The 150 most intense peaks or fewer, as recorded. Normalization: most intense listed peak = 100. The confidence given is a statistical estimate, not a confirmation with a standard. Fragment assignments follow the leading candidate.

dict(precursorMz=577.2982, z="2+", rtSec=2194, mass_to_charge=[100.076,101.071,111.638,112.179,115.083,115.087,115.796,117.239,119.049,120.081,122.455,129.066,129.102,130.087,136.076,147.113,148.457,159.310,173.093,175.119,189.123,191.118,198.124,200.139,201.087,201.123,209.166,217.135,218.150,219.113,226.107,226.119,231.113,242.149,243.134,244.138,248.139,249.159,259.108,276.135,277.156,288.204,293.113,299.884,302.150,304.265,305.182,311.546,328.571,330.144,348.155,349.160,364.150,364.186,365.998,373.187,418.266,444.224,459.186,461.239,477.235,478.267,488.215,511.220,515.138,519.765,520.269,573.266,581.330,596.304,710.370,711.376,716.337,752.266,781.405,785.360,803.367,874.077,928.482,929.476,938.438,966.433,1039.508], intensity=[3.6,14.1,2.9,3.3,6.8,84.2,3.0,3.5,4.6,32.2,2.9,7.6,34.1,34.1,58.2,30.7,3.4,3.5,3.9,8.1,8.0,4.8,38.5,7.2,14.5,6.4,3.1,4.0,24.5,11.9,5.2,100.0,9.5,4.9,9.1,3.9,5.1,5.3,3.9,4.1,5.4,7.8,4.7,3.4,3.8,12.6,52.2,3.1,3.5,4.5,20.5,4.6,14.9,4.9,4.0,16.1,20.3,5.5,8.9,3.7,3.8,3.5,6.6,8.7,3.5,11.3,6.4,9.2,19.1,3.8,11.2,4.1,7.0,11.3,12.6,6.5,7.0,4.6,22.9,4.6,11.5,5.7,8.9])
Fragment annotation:
101.071 imm. Q
120.081 imm. F
129.102 y1-H2O
130.087 y1-NH3
136.076 imm. Y
147.113 y1
173.093 internal-AE-CO
191.118 internal-FA-CO
198.124 a2
200.139 y2-H2O
201.087 internal-AE
201.123 y2-NH3
218.150 y2
219.113 internal-FA
226.119 b2
248.139 internal-QF-CO
249.159 internal-YL-CO
276.135 internal-QF
277.156 internal-YL
293.113 internal-EY
305.182 y3
330.144 internal-FAE-H2O
348.155 internal-FAE
349.160 internal-FAE+i
364.150 internal-AEY
364.186 internal-YLS
373.187 b3
418.266 y4
444.224 b4
477.235 internal-AEYL
511.220 internal-FAEY
519.765 y9-H2O²⁺
520.269 y9-H2O²⁺+i
573.266 b5
581.330 y5
710.370 y6
711.376 y6+i
781.405 y7
928.482 y8
1039.508 y9-NH3
Ranked matches: {"PQFAEYLSAK": "almost certain"}
Calculated mass: 1152.5815 Da
Bond coverage: 8 of 9
Peptide ends: one end was not made by the enzyme
Order taken from the database: P1-Q2

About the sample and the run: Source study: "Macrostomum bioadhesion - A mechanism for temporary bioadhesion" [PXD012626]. Sample from Macrostomum lignano. Sample conditions: strain: DV1. The peptides come from proteins digested with trypsin. Fragmentation was carried out by HCD, with Q Exactive as the instrument.